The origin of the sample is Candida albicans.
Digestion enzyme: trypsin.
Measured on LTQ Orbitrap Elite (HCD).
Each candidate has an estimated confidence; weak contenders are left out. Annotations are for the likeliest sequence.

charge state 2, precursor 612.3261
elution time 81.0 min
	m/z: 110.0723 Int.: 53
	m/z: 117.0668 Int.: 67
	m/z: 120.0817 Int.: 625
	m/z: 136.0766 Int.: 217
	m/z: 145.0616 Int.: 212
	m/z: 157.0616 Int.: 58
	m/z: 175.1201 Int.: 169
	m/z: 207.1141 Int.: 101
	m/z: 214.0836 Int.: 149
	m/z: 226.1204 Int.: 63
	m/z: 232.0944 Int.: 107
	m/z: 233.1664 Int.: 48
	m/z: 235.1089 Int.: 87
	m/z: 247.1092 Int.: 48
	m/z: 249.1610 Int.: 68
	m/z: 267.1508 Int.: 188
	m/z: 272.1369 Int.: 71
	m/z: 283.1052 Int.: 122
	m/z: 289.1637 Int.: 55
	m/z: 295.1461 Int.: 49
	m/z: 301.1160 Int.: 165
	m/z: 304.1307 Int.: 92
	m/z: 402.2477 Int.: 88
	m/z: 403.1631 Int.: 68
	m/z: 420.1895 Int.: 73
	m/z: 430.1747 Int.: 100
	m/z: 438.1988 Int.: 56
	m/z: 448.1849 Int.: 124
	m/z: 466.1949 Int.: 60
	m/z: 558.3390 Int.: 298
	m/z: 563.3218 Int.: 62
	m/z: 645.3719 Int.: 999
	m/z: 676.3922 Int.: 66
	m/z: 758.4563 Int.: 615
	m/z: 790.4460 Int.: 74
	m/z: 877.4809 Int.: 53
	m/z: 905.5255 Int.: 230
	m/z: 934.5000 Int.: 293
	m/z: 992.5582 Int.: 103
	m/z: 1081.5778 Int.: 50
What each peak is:
117.0668 a2
120.0817 immonium F
145.0616 b2
175.1201 y1
207.1141 SF-CO internal
214.0836 b3-H2O
232.0944 b3
235.1089 SF internal
272.1369 y2-NH3
289.1637 y2
301.1160 b4-H2O
402.2477 y3
438.1988 a5
448.1849 b5-H2O
466.1949 b5
558.3390 y5
645.3719 y6
758.4563 y7
905.5255 y8
992.5582 y9
Plausible peptides:
1) SGSSFISGVINR | 0.99
Modifications: none; Formula: C52H86N16O18; Monoisotopic mass: 1222.6306 Da; Precursor mass error: +5.8 ppm; Intensity explained: 70%; Bond coverage: 9 of 11; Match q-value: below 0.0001; Protein match: V-type proton ATPase subunit a (VPH1, Q59R99)